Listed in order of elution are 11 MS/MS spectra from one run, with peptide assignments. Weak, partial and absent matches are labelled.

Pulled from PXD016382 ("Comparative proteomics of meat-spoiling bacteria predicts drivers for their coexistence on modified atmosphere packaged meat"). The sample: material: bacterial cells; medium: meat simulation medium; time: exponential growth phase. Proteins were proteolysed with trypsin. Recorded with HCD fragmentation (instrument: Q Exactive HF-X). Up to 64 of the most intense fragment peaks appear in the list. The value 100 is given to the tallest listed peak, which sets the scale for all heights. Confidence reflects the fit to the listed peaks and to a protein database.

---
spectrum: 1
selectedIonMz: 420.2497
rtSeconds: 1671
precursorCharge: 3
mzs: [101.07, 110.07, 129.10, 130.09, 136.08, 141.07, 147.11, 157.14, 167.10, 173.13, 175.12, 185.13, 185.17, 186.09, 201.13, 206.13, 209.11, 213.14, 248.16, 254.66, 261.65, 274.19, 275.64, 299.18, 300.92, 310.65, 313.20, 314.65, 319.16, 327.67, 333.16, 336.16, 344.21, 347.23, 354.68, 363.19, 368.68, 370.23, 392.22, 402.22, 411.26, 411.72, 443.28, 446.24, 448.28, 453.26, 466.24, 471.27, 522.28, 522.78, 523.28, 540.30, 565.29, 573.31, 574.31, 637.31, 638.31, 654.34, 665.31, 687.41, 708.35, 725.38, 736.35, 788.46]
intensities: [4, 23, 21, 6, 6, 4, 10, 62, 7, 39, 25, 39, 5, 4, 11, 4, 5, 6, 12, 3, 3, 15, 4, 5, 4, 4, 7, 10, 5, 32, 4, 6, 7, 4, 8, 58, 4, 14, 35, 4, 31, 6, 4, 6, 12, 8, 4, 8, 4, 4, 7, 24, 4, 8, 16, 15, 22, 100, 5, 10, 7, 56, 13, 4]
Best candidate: RGVGTTGT[Dehydrated]VTVTK
Chance of being right: 30%
Lower-ranked matches: RGVGTT[Dehydrated]GTVTVTK (confidence 5%)
Fragment ions for the first candidate: 129.10 (y1-H2O), 130.09 (y1-NH3), 147.11 (y1), 248.16 (y2), 313.20 (b3), 344.21 (y7²⁺), 347.23 (y3), 370.23 (b4), 443.28 (a5), 448.28 (y4), 453.26 (b5-H2O), 471.27 (b5), 687.41 (y7), 788.46 (y8)

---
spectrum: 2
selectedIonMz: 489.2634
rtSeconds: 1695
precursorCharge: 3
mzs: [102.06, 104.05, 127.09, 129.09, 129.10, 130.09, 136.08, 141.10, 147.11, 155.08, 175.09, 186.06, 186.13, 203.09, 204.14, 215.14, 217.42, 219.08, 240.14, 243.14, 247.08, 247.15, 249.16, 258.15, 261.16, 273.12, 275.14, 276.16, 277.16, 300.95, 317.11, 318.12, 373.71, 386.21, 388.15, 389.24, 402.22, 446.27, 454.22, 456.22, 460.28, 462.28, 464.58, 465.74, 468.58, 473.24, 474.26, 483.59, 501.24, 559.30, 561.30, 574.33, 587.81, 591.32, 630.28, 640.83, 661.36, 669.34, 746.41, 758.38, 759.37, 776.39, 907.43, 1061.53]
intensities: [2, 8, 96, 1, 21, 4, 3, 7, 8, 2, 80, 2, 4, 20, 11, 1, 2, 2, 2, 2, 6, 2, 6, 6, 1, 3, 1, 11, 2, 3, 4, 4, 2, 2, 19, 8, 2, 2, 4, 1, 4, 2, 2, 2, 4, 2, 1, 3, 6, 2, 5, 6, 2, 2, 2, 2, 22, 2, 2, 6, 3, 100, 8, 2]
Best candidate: KYIEEGK[Carbamidomethyl]DLEGK
Chance of being right: 20%
Lower-ranked matches: KYIE[Carbamidomethyl]EGKDLEGK (confidence 15%)
Fragment ions for the first candidate: 102.06 (E immonium), 129.10 (y1-H2O), 130.09 (y1-NH3), 136.08 (Y immonium), 147.11 (y1), 186.13 (y2-H2O), 204.14 (y2), 275.14 (b2-NH3), 373.71 (y6²⁺), 402.22 (y7²⁺), 446.27 (y4), 483.59 (precursor-NH3³⁺), 561.30 (y5), 587.81 (y10²⁺), 669.34 (y11²⁺), 746.41 (y6), 1061.53 (y9)

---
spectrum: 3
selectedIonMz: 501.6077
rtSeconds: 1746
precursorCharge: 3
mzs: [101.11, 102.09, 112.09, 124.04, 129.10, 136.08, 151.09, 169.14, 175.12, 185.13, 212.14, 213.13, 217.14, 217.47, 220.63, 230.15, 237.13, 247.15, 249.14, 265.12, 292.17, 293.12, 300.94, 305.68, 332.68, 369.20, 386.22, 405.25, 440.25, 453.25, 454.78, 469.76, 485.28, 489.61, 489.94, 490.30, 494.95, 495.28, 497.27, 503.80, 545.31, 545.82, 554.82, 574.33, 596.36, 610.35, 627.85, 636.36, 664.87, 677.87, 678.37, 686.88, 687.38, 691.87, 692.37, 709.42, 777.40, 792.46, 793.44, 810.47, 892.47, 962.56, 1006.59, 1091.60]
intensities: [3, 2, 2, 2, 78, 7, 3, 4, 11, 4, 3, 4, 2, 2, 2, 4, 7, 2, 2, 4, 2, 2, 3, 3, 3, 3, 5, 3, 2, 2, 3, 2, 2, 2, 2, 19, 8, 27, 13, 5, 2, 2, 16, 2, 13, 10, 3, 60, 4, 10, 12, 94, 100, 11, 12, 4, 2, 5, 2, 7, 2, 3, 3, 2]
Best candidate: YKGM[Oxidation]PVTVIGHQR with an M+1 precursor
Chance of being right: 90%
Calculated monoisotopic mass: 1500.7871 Da
Explained intensity: 17%
Fragment ions: 101.11 (K immonium), 112.09 (R-NH3 immonium), 136.08 (Y immonium), 175.12 (y1), 220.63 (y3²⁺), 249.14 (y4²⁺), 292.17 (b2), 305.68 (y5²⁺), 440.25 (y3), 495.28 (y9-NH3²⁺), 497.27 (y4), 503.80 (y9²⁺), 610.35 (y5), 709.42 (y6), 792.46 (y7-H2O), 793.44 (y7-NH3), 810.47 (y7), 892.47 (b8), 1006.59 (y9)

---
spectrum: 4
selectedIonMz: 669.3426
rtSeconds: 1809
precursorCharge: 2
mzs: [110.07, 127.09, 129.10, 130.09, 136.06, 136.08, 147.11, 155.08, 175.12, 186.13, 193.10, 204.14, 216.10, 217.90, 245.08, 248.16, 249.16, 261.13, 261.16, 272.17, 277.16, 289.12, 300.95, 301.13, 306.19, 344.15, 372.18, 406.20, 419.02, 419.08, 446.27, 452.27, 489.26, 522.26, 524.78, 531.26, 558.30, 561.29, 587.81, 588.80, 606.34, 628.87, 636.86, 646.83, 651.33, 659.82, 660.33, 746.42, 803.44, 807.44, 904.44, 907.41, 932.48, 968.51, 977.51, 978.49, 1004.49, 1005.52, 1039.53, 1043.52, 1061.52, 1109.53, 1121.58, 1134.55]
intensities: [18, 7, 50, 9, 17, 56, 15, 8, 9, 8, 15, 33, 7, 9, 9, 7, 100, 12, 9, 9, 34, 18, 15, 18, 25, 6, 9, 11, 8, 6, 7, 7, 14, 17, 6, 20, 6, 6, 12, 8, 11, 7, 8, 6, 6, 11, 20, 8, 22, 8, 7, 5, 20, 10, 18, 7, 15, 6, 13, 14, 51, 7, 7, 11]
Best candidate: YIEEGK[Carbamidomethyl]DLEGK
Chance of being right: 70%
Fragment ions: 129.10 (y1-H2O), 130.09 (y1-NH3), 136.08 (Y immonium), 147.11 (y1), 186.13 (y2-H2O), 204.14 (y2), 249.16 (a2), 277.16 (b2), 406.20 (b3), 446.27 (y4), 522.26 (y9-H2O²⁺), 531.26 (y9²⁺), 561.29 (y5), 587.81 (y10²⁺), 660.33 (precursor-H2O²⁺), 746.42 (y6), 803.44 (y7), 932.48 (y8), 1043.52 (y9-H2O), 1061.52 (y9), 1134.55 (b9)

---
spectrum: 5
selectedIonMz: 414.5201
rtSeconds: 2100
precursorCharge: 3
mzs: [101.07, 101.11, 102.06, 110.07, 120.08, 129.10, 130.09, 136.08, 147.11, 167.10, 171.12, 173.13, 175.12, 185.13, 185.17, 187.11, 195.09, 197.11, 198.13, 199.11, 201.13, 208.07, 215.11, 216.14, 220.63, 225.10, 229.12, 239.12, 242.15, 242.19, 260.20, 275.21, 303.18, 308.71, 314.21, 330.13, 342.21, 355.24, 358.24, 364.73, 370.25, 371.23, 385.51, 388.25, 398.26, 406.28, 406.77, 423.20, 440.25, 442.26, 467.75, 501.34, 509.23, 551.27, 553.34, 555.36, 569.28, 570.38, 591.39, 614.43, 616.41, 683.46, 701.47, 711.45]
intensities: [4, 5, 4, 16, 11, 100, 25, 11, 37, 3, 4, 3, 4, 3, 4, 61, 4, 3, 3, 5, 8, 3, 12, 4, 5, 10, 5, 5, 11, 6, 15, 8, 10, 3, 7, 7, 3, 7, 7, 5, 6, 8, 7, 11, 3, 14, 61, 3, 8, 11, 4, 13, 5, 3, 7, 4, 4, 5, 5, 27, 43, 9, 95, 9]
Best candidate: SHGDFEEHGAR
Chance of being right: 65%
Fragment ions: 102.06 (E immonium), 110.07 (H immonium), 120.08 (F immonium), 175.12 (y1), 197.11 (a2), 220.63 (y4²⁺), 225.10 (b2), 303.18 (y3), 385.51 (y10³⁺), 423.20 (y7²⁺), 440.25 (y4), 509.23 (y9²⁺), 551.27 (y5-H2O), 569.28 (y5)

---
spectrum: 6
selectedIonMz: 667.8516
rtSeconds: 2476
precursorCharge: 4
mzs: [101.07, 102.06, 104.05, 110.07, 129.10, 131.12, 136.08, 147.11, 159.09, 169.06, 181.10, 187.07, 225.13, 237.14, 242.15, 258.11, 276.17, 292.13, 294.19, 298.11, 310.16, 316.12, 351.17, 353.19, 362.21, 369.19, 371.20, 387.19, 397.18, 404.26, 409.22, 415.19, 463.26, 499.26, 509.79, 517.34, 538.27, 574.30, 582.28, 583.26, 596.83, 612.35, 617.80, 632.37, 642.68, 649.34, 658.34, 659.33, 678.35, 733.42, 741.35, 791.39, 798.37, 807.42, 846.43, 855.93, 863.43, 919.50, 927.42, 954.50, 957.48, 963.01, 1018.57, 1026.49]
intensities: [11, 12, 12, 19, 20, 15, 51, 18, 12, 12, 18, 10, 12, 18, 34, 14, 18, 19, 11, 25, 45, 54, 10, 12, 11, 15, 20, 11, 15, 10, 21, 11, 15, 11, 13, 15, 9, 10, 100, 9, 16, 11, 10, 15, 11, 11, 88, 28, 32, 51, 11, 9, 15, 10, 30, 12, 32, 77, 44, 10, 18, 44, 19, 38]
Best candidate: IQEQLMPTIHRGESAIGQSQTGTGK with an M+1 precursor
Chance of being right: 90%
Calculated monoisotopic mass: 2666.3446 Da
Explained intensity: 24%
Fragment ions: 101.07 (Q immonium), 102.06 (E immonium), 104.05 (M immonium), 110.07 (H immonium), 129.10 (y1-H2O), 147.11 (y1), 225.13 (b2-NH3), 242.15 (b2), 353.19 (b3-H2O), 362.21 (y4), 371.20 (b3), 463.26 (y5), 499.26 (b4), 612.35 (b5), 678.35 (y7), 807.42 (y16²⁺), 863.43 (y9), 954.50 (y19-NH3²⁺), 963.01 (y19²⁺)

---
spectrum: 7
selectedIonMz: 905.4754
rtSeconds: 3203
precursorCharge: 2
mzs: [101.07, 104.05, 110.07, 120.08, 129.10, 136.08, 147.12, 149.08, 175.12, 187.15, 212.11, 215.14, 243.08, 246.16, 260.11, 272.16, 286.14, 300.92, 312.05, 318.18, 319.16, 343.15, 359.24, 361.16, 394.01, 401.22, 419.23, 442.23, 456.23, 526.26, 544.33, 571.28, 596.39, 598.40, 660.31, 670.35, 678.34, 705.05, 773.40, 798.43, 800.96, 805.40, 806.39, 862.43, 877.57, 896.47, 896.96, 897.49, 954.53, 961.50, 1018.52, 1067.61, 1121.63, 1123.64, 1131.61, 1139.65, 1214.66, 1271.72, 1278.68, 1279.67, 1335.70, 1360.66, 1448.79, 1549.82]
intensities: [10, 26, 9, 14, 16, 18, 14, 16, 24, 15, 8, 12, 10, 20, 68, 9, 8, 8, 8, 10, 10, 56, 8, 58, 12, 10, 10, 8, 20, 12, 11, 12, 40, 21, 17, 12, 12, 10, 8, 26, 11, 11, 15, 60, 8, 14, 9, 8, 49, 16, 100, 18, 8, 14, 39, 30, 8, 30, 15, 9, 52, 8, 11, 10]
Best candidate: MQTIGFIGVGNM[Oxidation]GGAIAR with an M+1 precursor
Chance of being right: 99%
Calculated monoisotopic mass: 1807.9073 Da
Explained intensity: 64%
Fragment ions: 101.07 (Q immonium), 104.05 (M immonium), 120.08 (F immonium), 175.12 (y1), 187.15 (internal-TI-CO), 215.14 (internal-TI), 243.08 (b2-NH3), 246.16 (y2), 260.11 (b2), 272.16 (internal-TIG), 318.18 (internal-IGF), 343.15 (b3-H2O), 359.24 (y3), 361.16 (b3), 419.23 (internal-TIGF), 456.23 (b4-H2O), 544.33 (y6), 678.34 (b6), 773.40 (b7-H2O), 798.43 (y9-CH4SO), 805.40 (y8), 862.43 (y9), 954.53 (y11-CH4SO), 961.50 (y10), 1018.52 (y11), 1067.61 (y12-CH4SO), 1131.61 (y12), 1278.68 (y13), 1335.70 (y14), 1448.79 (y15)

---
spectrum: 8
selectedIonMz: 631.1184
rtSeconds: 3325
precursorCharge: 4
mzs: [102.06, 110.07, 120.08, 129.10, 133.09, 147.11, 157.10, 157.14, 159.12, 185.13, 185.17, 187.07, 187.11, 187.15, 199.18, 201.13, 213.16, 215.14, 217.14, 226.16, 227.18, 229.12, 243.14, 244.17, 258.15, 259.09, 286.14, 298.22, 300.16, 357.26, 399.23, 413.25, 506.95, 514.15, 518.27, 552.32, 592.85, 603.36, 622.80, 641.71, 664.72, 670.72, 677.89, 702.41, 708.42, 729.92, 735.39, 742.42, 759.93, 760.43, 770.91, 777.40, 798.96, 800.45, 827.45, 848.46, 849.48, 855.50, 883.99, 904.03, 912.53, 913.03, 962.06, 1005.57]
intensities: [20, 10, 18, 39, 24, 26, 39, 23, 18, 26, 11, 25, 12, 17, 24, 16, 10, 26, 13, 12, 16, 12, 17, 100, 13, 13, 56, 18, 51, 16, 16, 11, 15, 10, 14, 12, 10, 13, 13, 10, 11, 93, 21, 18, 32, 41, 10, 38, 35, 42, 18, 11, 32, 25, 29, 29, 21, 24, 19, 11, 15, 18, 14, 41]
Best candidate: VGELLSVH[Oxidation]VIPRPHTDVDAILPK
Chance of being right: 65%
Fragment ions: 102.06 (E immonium), 110.07 (H immonium), 129.10 (a2), 147.11 (y1), 157.10 (b2), 226.16 (y2-H2O), 244.17 (y2), 258.15 (a3), 286.14 (b3), 298.22 (internal-AIL), 300.16 (internal-GEL), 357.26 (y3), 399.23 (b4), 413.25 (internal-GELL), 641.71 (y17³⁺), 670.72 (y18³⁺), 708.42 (y19³⁺), 729.92 (y13²⁺), 883.99 (b16²⁺), 912.53 (y16²⁺), 913.03 (y16²⁺+i), 962.06 (y17²⁺), 1005.57 (y18²⁺)

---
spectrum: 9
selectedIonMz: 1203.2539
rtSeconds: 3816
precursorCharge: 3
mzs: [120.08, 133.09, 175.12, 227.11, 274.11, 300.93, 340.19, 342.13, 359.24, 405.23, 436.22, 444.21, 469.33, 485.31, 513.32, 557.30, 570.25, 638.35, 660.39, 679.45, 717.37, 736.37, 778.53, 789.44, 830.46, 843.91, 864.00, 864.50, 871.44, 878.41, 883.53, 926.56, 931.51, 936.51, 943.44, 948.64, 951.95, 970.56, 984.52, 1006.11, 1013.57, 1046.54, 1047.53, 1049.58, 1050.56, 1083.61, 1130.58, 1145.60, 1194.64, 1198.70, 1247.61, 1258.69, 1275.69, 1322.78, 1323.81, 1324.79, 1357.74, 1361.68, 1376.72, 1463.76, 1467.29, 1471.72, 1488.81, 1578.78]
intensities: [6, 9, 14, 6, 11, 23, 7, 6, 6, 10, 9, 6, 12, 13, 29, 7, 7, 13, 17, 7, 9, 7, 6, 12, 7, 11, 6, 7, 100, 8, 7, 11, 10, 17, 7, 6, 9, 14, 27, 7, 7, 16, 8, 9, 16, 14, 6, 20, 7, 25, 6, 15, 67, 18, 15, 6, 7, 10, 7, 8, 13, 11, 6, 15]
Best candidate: GSSDETYSELRYEGFGPNGAMVIVDTLTNNVNR with an M+2 precursor
Chance of being right: 75%
Lower-ranked matches: GSSDETYSELRYEGFGPN[Deamidated]GAMVIVDTLTNNVNR with an M+1 precursor (confidence 15%)
Fragment ions for the first candidate: 120.08 (F immonium), 175.12 (y1), 717.37 (y6), 830.46 (y7), 931.51 (y8), 1046.54 (y9), 1145.60 (y10), 1258.69 (y11), 1357.74 (y12), 1488.81 (y13)

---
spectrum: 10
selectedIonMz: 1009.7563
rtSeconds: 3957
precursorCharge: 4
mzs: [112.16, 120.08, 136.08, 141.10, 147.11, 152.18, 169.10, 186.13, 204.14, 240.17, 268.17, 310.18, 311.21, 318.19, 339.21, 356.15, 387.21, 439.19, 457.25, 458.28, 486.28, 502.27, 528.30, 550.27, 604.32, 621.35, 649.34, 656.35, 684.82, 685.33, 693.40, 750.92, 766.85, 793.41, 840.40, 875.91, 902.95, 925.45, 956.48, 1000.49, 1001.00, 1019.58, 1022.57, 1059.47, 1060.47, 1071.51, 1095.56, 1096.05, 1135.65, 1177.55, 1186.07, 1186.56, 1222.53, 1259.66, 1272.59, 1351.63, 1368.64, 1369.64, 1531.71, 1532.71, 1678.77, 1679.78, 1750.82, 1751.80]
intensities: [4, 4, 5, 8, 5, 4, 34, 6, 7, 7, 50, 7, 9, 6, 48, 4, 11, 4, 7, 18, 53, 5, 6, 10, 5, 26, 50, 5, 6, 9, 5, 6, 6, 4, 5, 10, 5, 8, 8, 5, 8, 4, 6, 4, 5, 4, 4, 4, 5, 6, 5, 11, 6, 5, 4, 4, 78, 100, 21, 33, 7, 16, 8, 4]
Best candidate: TNRPDLLENTDIHNDATESFSPEETALDTLYNVLGK with an M+3 precursor
Chance of being right: 50%
Fragment ions: 120.08 (F immonium), 136.08 (Y immonium), 147.11 (y1), 186.13 (y2-H2O), 204.14 (y2), 693.40 (y6), 1022.57 (y9), 1135.65 (y10), 1177.55 (b21-NH3²⁺)

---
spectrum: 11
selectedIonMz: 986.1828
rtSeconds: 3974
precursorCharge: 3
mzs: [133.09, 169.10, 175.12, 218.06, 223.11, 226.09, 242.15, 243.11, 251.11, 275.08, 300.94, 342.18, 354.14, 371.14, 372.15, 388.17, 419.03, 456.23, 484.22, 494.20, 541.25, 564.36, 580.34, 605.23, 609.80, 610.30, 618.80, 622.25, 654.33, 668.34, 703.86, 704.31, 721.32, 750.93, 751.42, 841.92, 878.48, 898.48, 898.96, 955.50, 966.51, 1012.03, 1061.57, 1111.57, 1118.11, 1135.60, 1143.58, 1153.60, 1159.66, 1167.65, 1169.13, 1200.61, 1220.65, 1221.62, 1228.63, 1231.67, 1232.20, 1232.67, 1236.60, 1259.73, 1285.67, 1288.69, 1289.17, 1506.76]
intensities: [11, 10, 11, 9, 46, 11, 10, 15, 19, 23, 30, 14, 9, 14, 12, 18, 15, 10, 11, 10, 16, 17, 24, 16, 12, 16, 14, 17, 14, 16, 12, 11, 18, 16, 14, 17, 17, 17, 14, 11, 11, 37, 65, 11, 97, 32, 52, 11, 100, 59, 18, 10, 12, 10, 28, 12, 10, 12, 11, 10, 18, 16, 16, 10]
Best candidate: SYENQVIVNLISSQIDADRMDYLLR with an M+1 precursor
Chance of being right: 90%
Calculated monoisotopic mass: 2954.4808 Da
Explained intensity: 46%
Fragment ions: 175.12 (y1), 223.11 (a2), 242.15 (internal-QI), 243.11 (internal-NQ), 251.11 (b2), 342.18 (internal-NQV), 354.14 (internal-ENQ-H2O), 372.15 (internal-ENQ), 494.20 (b4), 564.36 (y4), 605.23 (b5-NH3), 622.25 (b5), 704.31 (b6-NH3), 721.32 (b6), 841.92 (y14²⁺), 966.51 (y7), 1012.03 (y17²⁺), 1061.57 (y18²⁺), 1118.11 (y19²⁺), 1143.58 (b10-NH3), 1167.65 (y20²⁺), 1231.67 (y21²⁺), 1288.69 (y22²⁺)